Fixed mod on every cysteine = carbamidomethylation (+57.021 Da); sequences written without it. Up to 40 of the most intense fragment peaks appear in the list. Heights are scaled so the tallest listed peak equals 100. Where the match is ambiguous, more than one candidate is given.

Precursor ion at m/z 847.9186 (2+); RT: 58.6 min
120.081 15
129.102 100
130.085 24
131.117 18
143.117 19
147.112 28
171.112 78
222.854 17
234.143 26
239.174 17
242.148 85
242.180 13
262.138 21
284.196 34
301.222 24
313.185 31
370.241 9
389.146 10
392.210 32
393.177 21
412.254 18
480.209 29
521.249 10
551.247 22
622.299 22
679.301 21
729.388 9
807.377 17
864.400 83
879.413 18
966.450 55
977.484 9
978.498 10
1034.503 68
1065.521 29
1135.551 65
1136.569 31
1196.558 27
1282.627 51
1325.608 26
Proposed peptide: KLQEMVSSIQASMDK 99%
Elemental formula: C70H123N19O25S2 | Monoisotopic mass: 1693.8379 Da | Bonds covered: 11 of 14 | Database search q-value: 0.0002 | Order taken from the database: K1-Q3, S8-I9
Annotated peaks:
147.112 y1
262.138 y2
393.177 y3
480.209 y4
551.247 y5
679.301 y6
879.413 y8
966.450 y9
1065.521 y10
1196.558 y11
1325.608 y12
370.241 b3
729.388 b6
129.102 y1-H2O
130.085 y1-NH3
313.185 int(IQA)
389.146 int(QEM)
Further peaks fit a co-eluting peptide: VALQFTGLGGQTESASK (2+, m/z 847.44): b2 171.112, y2 234.143, b3 284.196, y4 392.210, b4 412.254, y5 521.249, y6 622.299, y8 807.377, y9 864.400, y10 977.484, y11 1034.503, y12 1135.551

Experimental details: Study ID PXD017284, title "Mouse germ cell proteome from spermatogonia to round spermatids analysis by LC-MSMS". Species of origin: Mus musculus. Digestion protease: trypsin. The peptide ions were fragmented by HCD; the mass spectrometer was Q Exactive HF.